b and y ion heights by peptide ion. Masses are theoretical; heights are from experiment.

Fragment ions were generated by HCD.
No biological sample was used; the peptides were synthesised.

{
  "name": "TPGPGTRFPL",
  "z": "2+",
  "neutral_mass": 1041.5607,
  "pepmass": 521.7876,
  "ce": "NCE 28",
  "ions": [[132.1019, 2, "y(1)+"], [199.1077, 18, "b(2)+"], [229.1547, 13, "y(2)+"], [256.1292, 9, "b(3)+"], [334.1797, 1, "b(7)++"], [353.1819, 1, "b(4)+"], [376.2231, 3, "y(3)+"], [394.2267, 37, "y(7)++"], [407.7140, 2, "b(8)++"], [410.2034, 1, "b(5)+"], [422.7374, 29, "y(8)++"], [456.2403, 7, "b(9)++"], [471.2638, 100, "y(9)++"], [532.3242, 3, "y(4)+"], [633.3719, 4, "y(5)+"], [667.3522, 1, "b(7)+"], [690.3933, 18, "y(6)+"], [787.4461, 29, "y(7)+"], [814.4206, 5, "b(8)+"], [844.4676, 60, "y(8)+"], [911.4734, 1, "b(9)+"], [941.5203, 4, "y(9)+"]]
}

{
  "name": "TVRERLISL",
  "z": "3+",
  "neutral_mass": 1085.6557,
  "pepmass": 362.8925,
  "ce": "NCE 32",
  "ions": [[132.1019, 28, "y(1)+"], [201.1234, 9, "b(2)+"], [219.1339, 11, "y(2)+"], [321.6877, 100, "b(5)++"], [357.2245, 5, "b(3)+"], [378.2298, 33, "b(6)++"], [434.7718, 24, "b(7)++"], [443.7771, 3, "y(7)++"], [478.2878, 22, "b(8)++"], [486.2671, 4, "b(4)+"], [493.3113, 2, "y(8)++"], [642.3682, 2, "b(5)+"], [755.4523, 3, "b(6)+"], [868.5363, 2, "b(7)+"]]
}

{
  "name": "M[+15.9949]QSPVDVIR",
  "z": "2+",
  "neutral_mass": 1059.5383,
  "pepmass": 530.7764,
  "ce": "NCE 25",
  "ions": [[175.1190, 10, "y(1)+"], [276.1013, 76, "b(2)+"], [288.2030, 13, "y(2)+"], [349.7134, 9, "y(6)++"], [363.1333, 41, "b(3)+"], [387.2714, 13, "y(3)+"], [393.2294, 4, "y(7)++"], [457.2587, 1, "y(8)++"], [460.1860, 1, "b(4)+"], [502.2984, 14, "y(4)+"], [559.2545, 2, "b(5)+"], [601.3668, 4, "y(5)+"], [674.2814, 2, "b(6)+"], [698.4196, 100, "y(6)+"], [773.3498, 2, "b(7)+"], [785.4516, 84, "y(7)+"], [886.4339, 1, "b(8)+"], [913.5101, 6, "y(8)+"]]
}

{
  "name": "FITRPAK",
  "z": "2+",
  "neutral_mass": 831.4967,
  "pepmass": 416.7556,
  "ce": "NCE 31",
  "ions": [[147.1128, 5, "y(1)+"], [218.1499, 1, "y(2)+"], [259.6579, 1, "b(4)++"], [261.1598, 6, "b(2)+"], [286.6794, 1, "y(5)++"], [315.2027, 8, "y(3)+"], [343.2214, 5, "y(6)++"], [362.2074, 1, "b(3)+"], [471.3038, 4, "y(4)+"], [518.3085, 3, "b(4)+"], [572.3515, 100, "y(5)+"], [615.3613, 1, "b(5)+"], [685.4355, 26, "y(6)+"]]
}

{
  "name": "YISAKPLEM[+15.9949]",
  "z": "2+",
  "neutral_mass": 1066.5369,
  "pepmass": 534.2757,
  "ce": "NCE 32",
  "ions": [[166.0532, 12, "y(1)+"], [277.1547, 17, "b(2)+"], [295.0958, 8, "y(2)+"], [364.1867, 3, "b(3)+"], [408.1799, 3, "y(3)+"], [505.2327, 100, "y(4)+"], [633.3276, 14, "y(5)+"], [704.3647, 10, "y(6)+"], [791.3968, 92, "y(7)+"], [902.4982, 1, "b(8)+"], [904.4808, 8, "y(8)+"]]
}

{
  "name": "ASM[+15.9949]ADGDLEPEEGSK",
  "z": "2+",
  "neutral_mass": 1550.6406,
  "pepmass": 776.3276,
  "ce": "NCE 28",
  "ions": [[147.1128, 2, "y(1)+"], [159.0764, 2, "b(2)+"], [234.1448, 3, "y(2)+"], [291.1663, 12, "y(3)+"], [306.1118, 20, "b(3)+"], [377.1489, 9, "b(4)+"], [420.2089, 11, "y(4)+"], [492.1759, 10, "b(5)+"], [549.2515, 2, "y(5)+"], [646.3043, 100, "y(6)+"], [664.2243, 5, "b(7)+"], [697.2930, 5, "y(13)++"], [740.8090, 2, "y(14)++"], [775.3469, 23, "y(7)+"], [777.3083, 5, "b(8)+"], [888.4309, 22, "y(8)+"], [906.3510, 9, "b(9)+"], [1003.4578, 12, "y(9)+"], [1060.4794, 41, "y(10)+"], [1175.5062, 42, "y(11)+"], [1246.5433, 39, "y(12)+"], [1393.5787, 1, "y(13)+"]]
}

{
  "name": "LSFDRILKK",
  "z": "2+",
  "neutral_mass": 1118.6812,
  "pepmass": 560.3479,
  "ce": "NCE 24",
  "ions": [[147.1128, 58, "y(1)+"], [201.1234, 12, "b(2)+"], [275.2078, 24, "y(2)+"], [348.1918, 19, "b(3)+"], [460.2898, 10, "y(7)++"], [463.2187, 13, "b(4)+"], [487.2951, 23, "b(8)++"], [503.8058, 24, "y(8)++"], [619.3198, 4, "b(5)+"], [657.4770, 20, "y(5)+"], [732.4039, 10, "b(6)+"], [772.5040, 4, "y(6)+"], [845.4880, 54, "b(7)+"], [919.5724, 15, "y(7)+"], [973.5829, 100, "b(8)+"], [1006.6044, 8, "y(8)+"]]
}

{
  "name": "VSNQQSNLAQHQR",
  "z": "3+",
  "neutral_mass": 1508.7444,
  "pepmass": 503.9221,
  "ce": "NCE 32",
  "ions": [[175.1190, 18, "y(1)+"], [187.1077, 31, "b(2)+"], [220.6219, 6, "y(3)++"], [301.1506, 4, "b(3)+"], [303.1775, 37, "y(2)+"], [320.1697, 12, "y(5)++"], [376.7117, 12, "y(6)++"], [429.2092, 7, "b(4)+"], [433.7332, 8, "y(7)++"], [440.2365, 55, "y(3)+"], [477.2492, 45, "y(8)++"], [541.2785, 31, "y(9)++"], [557.2678, 3, "b(5)+"], [568.2950, 61, "y(4)+"], [604.2944, 2, "b(11)++"], [605.3078, 24, "y(10)++"], [639.3322, 79, "y(5)+"], [644.2998, 2, "b(6)+"], [662.3293, 54, "y(11)++"], [668.3237, 14, "b(12)++"], [705.8453, 100, "y(12)++"], [752.4162, 25, "y(6)+"], [758.3428, 4, "b(7)+"], [866.4591, 23, "y(7)+"], [953.4911, 48, "y(8)+"], [1081.5497, 26, "y(9)+"], [1209.6083, 2, "y(10)+"]]
}

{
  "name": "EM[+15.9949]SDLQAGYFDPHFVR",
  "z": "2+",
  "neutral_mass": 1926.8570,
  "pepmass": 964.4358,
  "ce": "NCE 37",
  "ions": [[175.1190, 9, "y(1)+"], [274.1874, 3, "y(2)+"], [277.0853, 4, "b(2)+"], [364.1173, 1, "b(3)+"], [421.2558, 5, "y(3)+"], [479.1442, 2, "b(4)+"], [558.3147, 2, "y(4)+"], [655.3674, 100, "y(5)+"], [770.3944, 1, "y(6)+"], [917.4628, 2, "y(7)+"], [1080.5261, 1, "y(8)+"], [1137.5476, 8, "y(9)+"], [1208.5847, 9, "y(10)+"], [1336.6433, 3, "y(11)+"]]
}

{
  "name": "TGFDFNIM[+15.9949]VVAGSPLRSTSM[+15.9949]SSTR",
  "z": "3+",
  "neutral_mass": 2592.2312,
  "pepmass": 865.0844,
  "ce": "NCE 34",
  "ions": [[159.0764, 47, "b(2)+"], [175.1190, 60, "y(1)+"], [276.1666, 7, "y(2)+"], [306.1448, 36, "b(3)+"], [363.1987, 8, "y(3)+"], [421.1718, 95, "b(4)+"], [450.2307, 13, "y(4)+"], [568.2402, 16, "b(5)+"], [619.8115, 15, "y(11)++"], [663.3275, 12, "y(12)++"], [682.2831, 8, "b(6)+"], [691.8383, 39, "y(13)++"], [727.3568, 79, "y(14)++"], [776.8911, 100, "y(15)++"], [826.4252, 82, "y(16)++"], [861.4376, 10, "b(16)++"], [899.9429, 65, "y(17)++"], [956.4850, 25, "y(18)++"], [1013.5064, 31, "y(19)++"], [1087.0406, 15, "y(20)++"]]
}

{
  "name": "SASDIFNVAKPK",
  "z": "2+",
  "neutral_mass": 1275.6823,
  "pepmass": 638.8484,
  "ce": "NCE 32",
  "ions": [[147.1128, 49, "y(1)+"], [159.0764, 65, "b(2)+"], [244.1656, 100, "y(2)+"], [246.1084, 12, "b(3)+"], [361.1354, 60, "b(4)+"], [372.2605, 25, "y(3)+"], [443.2976, 24, "y(4)+"], [458.7844, 7, "y(8)++"], [474.2195, 17, "b(5)+"], [542.3661, 8, "y(5)+"], [559.8138, 32, "y(10)++"], [656.4090, 36, "y(6)+"], [803.4774, 65, "y(7)+"], [916.5615, 18, "y(8)+"], [1031.5884, 16, "y(9)+"], [1118.6205, 30, "y(10)+"]]
}

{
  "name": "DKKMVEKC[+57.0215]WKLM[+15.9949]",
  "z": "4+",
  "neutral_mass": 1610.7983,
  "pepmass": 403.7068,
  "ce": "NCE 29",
  "ions": [[166.0532, 71, "y(1)+"], [186.6157, 3, "b(3)++"], [244.1292, 23, "b(2)+"], [252.1360, 11, "b(4)++"], [279.1373, 40, "y(2)+"], [287.1617, 3, "b(7)+++"], [297.1594, 2, "y(4)++"], [301.6702, 13, "b(5)++"], [340.5053, 17, "b(8)+++"], [366.1915, 10, "b(6)++"], [370.5209, 14, "y(8)+++"], [372.2242, 25, "b(3)+"], [377.1747, 29, "y(5)++"], [402.5317, 6, "b(9)+++"], [407.2323, 72, "y(3)+"], [414.2011, 12, "y(9)+++"], [430.2390, 27, "b(7)++"], [441.2222, 55, "y(6)++"], [445.2300, 34, "b(10)+++"], [456.8994, 27, "y(10)+++"], [482.9247, 45, "b(11)+++"], [499.5977, 33, "y(11)+++"], [503.2646, 47, "b(4)+"], [505.7435, 91, "y(7)++"], [510.2543, 3, "b(8)++"], [555.2777, 100, "y(8)++"], [593.3116, 52, "y(4)+"], [602.3331, 7, "b(5)+"], [603.2939, 15, "b(9)++"], [620.7980, 18, "y(9)++"], [667.3414, 11, "b(10)++"], [684.8455, 7, "y(10)++"], [731.3756, 7, "b(6)+"], [753.3422, 30, "y(5)+"], [859.4706, 3, "b(7)+"], [881.4372, 8, "y(6)+"], [1010.4798, 3, "y(7)+"]]
}